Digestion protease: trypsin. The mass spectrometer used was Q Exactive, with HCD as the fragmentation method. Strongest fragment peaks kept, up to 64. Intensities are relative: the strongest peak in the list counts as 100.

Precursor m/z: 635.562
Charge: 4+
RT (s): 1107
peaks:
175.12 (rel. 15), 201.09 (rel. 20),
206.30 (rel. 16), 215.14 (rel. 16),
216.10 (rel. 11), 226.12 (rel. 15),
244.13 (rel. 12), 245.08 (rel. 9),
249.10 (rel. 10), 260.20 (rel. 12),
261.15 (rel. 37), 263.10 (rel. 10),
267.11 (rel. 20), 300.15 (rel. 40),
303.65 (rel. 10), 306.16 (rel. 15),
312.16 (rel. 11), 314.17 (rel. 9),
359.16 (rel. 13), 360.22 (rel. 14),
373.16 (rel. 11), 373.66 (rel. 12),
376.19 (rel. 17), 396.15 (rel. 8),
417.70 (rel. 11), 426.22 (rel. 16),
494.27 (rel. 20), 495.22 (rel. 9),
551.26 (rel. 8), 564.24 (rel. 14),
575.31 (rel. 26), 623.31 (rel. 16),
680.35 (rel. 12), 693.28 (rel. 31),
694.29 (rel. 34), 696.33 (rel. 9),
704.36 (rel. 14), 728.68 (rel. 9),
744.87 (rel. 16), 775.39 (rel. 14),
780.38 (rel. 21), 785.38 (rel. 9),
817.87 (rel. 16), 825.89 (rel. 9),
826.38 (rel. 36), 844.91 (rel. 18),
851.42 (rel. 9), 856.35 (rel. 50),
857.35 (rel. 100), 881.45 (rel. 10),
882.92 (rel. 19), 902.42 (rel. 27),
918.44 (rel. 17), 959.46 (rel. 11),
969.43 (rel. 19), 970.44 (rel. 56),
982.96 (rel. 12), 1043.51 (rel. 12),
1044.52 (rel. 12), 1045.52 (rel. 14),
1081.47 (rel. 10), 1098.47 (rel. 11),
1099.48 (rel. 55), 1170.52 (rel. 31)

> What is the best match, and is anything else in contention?
KVQ(deam)HELDEAEERADIAESQVNK - 0.90

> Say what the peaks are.
m/z 244.13: y(2)-NH3
m/z 261.15: y(2)
m/z 300.15: int. ADI
m/z 303.65: b(5)-NH3^2
m/z 312.16: b(5)^2
m/z 314.17: int. IAE
m/z 360.22: y(3)
m/z 396.15: int. Q(deam)HE
m/z 417.70: b(7)-NH3^2
m/z 426.22: b(7)^2
m/z 494.27: b(4)
m/z 495.22: int. VQ(deam)HE
m/z 551.26: b(14)^3
m/z 575.31: y(5)
m/z 623.31: b(5)
m/z 680.35: y(12)^2
m/z 704.36: y(6)
m/z 744.87: y(13)^2
m/z 775.39: y(7)
m/z 780.38: y(14)^2
m/z 817.87: b(14)-NH3^2
m/z 826.38: b(14)^2
m/z 844.91: y(15)^2
m/z 851.42: b(7)
m/z 882.92: b(15)^2
m/z 902.42: y(16)^2
m/z 918.44: b(16)^2
m/z 982.96: b(17)^2

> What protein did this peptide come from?
Myosin-6 (Myh6, Q02566), residues 1900 to 1921 (shared; other genes: 1).

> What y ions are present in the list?
y2, y3, y5, y6, y7, y12, y13, y14, y15 and y16.